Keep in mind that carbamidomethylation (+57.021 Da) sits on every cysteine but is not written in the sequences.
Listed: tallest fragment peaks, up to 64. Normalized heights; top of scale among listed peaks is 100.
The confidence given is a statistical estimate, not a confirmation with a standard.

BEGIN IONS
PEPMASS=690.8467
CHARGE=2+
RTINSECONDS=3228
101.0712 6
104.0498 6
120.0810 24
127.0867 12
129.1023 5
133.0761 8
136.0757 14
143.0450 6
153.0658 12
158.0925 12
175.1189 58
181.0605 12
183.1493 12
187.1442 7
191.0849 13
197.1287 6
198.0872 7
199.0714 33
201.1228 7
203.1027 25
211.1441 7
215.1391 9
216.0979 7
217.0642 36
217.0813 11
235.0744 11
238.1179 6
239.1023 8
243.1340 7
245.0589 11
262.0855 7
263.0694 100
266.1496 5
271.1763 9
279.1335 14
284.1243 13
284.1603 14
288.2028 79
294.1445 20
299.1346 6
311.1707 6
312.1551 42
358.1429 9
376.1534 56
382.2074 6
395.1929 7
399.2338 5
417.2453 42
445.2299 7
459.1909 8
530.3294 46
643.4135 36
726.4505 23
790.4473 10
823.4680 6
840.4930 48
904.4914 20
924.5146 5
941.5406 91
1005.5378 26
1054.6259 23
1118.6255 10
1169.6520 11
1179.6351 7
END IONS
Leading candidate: M[Oxidation]DLTNM[Oxidation]IIELR (very strong, 99%)
Mods: oxidation on M1 and oxidation on M6
Chemical formula: C57H101N15O20S2
Cleavages seen: 9 of 10
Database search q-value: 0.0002
Source protein: Band 7 protein (SEA0027, Q54704)
Protein positions: 73-83
Species: Synechococcus elongatus
Measured neutral mass: 1379.679 Da
Matched peaks: 158.09 = y(1)-NH3 | 175.12 = y(1) | 187.14 = int(LT-CO) | 197.13 = int(LT-H2O) | 198.09 = int(TN-H2O) | 199.07 = b(2)-CH4SO | 215.14 = int(LT) | 216.10 = int(TN) | 235.07 = a(2) | 243.13 = int(IE) | 245.06 = b(2)-H2O | 262.09 = int(NM[Oxidation]) | 263.07 = b(2) | 271.18 = y(2)-NH3 | 288.20 = y(2) | 312.16 = b(3)-CH4SO | 358.14 = b(3)-H2O | 376.15 = b(3) | 399.23 = y(3)-H2O | 417.25 = y(3) | 459.19 = b(4)-H2O | 530.33 = y(4) | 643.41 = y(5) | 726.45 = y(6)-CH4SO | 790.45 = y(6) | 840.49 = y(7)-CH4SO | 904.49 = y(7) | 941.54 = y(8)-CH4SO | 1005.54 = y(8) | 1054.63 = y(9)-CH4SO | 1118.63 = y(9) | 1169.65 = y(10)-CH4SO

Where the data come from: The origin of the sample is Synechococcus elongatus PCC 7942 = FACHB-805. The sample: strain: PCC 7942; material: isolated thylakoid membranes; genotype: wild type; medium: BG11; treatment: growth light (40 µmol photons m-2 s-1); time: 14 days. Digestion was done with trypsin. The instrument was Q Exactive.